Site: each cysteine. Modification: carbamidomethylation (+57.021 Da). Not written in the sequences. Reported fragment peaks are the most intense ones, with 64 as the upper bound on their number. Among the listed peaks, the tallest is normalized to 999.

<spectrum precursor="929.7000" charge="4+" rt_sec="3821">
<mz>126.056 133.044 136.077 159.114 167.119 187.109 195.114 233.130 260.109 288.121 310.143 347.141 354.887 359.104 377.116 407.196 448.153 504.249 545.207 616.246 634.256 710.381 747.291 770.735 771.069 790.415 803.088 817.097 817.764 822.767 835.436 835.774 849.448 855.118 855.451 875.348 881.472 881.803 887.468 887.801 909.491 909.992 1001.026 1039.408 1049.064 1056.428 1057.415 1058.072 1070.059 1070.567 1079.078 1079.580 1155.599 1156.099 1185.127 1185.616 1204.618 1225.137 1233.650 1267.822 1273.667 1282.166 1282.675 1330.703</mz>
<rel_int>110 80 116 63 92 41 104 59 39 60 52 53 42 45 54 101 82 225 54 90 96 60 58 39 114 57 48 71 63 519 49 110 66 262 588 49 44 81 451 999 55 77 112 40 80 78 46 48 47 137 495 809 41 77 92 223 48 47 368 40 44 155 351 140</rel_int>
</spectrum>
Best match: SVCSEAMQYPPPPDPLEGIVEFYGQRPWRPGR, probability 90%
Mods: only the fixed ones
Bonds covered: 10 of 31
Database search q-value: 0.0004
Source protein: Trafficking protein particle complex subunit 11 (LOC113505279, A0A7E5WSD9)
Location: 369-400
Organism: Trichoplusia ni
Observed mass: 3714.771 Da
Fragment ions: 133.044 C(cam) immonium | 136.077 Y immonium | 159.114 a_2 | 167.119 internal PP-CO | 187.109 b_2 | 195.114 internal PP | 260.109 internal VC | 288.121 internal SEA | 310.143 internal PPD | 347.141 b_3 | 359.104 internal CSE-H2O | 377.116 internal CSE | 407.196 internal PPPD | 448.153 internal CSEA | 504.249 internal PPPPD | 545.207 b_5-H2O | 616.246 b_6-H2O | 634.256 b_6 | 710.381 y_11++ | 747.291 b_7-H2O | 790.415 y_20+++ | 822.767 y_21+++ | 855.118 y_22+++ | 855.451 y_22+++ 13C | 875.348 b_8-H2O | 887.468 y_23+++ | 887.801 y_23+++ 13C | 909.491 y_15++ | 909.992 y_15++ 13C | 1056.428 b_9 | 1070.567 y_18-NH3++ | 1079.078 y_18++ | 1079.580 y_18++ 13C | 1185.127 y_20++ | 1225.137 y_21-NH3++ | 1233.650 y_21++ | 1273.667 y_22-NH3++ | 1282.166 y_22++ | 1282.675 y_22++ 13C | 1330.703 y_23++

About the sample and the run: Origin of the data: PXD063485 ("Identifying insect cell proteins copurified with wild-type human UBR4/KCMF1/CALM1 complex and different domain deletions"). Derived from Trichoplusia ni. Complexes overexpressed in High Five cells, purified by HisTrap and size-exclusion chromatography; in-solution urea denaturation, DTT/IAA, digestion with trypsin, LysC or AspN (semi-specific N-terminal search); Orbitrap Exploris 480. Experimental condition: strain: High Five cells; material: purified recombinant human UBR4/KCMF1/CALM1 complex with copurified insect proteins; extract: HisTrap affinity and size-exclusion purification. The protease used was trypsin. Precursors were fragmented using HCD; instrument: Orbitrap Exploris 480.